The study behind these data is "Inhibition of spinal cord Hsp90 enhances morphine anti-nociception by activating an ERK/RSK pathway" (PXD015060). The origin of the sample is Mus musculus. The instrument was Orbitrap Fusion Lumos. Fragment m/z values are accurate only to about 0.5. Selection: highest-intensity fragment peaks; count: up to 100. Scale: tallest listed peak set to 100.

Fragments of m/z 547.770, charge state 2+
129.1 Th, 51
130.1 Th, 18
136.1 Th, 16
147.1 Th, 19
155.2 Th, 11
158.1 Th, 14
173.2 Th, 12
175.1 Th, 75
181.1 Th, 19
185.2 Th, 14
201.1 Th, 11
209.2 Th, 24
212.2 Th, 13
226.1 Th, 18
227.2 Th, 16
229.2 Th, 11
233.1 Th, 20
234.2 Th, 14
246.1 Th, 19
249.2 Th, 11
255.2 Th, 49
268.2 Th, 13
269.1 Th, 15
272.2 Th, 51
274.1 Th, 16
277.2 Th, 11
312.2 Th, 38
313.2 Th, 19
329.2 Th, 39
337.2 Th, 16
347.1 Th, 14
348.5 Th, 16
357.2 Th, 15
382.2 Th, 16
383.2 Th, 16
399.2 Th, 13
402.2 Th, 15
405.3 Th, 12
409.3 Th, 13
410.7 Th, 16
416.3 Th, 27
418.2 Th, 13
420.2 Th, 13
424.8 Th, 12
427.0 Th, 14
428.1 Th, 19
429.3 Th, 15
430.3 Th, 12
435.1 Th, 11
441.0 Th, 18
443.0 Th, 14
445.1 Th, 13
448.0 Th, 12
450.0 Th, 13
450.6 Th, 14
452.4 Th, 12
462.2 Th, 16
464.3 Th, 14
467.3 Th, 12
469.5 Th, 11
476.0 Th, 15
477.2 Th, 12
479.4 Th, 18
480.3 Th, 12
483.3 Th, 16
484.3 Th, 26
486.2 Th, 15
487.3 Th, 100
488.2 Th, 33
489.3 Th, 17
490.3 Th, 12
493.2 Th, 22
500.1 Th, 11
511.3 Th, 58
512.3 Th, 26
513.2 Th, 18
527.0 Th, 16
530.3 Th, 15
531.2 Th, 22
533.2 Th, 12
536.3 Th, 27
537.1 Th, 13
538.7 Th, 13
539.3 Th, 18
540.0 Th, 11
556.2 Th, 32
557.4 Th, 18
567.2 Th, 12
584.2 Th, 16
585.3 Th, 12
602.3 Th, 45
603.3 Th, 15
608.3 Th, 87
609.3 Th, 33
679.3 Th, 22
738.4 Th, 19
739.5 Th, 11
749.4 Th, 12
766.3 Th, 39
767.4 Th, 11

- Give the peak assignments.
  175.1 y1+; 329.2 y3+; 416.3 y4+; 487.3 y5+; 602.3 y6+; 209.2 b2+; 337.2 b3+; 493.2 b4+; 608.3 b5+; 679.3 b6+; 766.3 b7+; 399.2 y4-NH3+; 181.1 a2+; 488.2 y5+ iso1; 603.3 y6+ iso1; 609.3 b5+ iso1; 767.4 b7+ iso1

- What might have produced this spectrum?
  [Ammonia-loss]-QPQRDASPGR
Certainty: 99%

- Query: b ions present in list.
  b2, b3, b4, b5, b6 and b7.

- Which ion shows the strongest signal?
  The signal at m/z 487.3 is annotated y5+: the last 5 residues (ASPGR), charge 1+.

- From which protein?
  Synapsin-1 (Syn1, O88935), residues 421 to 430.

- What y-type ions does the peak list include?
  y1, y3, y4, y5 and y6.